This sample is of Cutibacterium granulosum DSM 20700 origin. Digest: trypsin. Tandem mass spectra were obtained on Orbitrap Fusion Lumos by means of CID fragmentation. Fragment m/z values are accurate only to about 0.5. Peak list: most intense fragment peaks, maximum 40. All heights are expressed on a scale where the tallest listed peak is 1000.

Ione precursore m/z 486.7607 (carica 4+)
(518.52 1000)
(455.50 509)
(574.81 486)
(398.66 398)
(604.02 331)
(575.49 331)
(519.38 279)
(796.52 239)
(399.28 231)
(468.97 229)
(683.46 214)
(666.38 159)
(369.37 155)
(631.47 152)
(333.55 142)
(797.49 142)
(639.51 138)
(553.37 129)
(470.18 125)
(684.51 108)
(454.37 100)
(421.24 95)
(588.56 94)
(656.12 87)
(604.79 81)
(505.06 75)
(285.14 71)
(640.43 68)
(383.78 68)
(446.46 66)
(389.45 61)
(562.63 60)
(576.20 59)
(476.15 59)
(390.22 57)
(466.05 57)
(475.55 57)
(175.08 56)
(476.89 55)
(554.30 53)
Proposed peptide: SQRPTLLIVDGHSM[Oxidation]AFR - fairly confident
Formula: C84H138N26O25S
Precursor mass error: +4.6 ppm
Neutral mass: 1943.014 Da
Order taken from the database: S1-L6, G11-F16
Matched peaks: y1 175.08, y10³⁺ 383.78, b7²⁺ 398.66, b8-H2O²⁺ 446.46, b8²⁺ 455.50, y8²⁺ 468.97, b9²⁺ 505.06, y9²⁺ 518.52, b5-NH3 or b10-H2O²⁺ 553.37, b10²⁺ 562.63, y10²⁺ 574.81, y11²⁺ 631.47, b6-NH3 666.38, b6 683.46, b6 M+1 684.51, b7 796.52, b7 M+1 797.49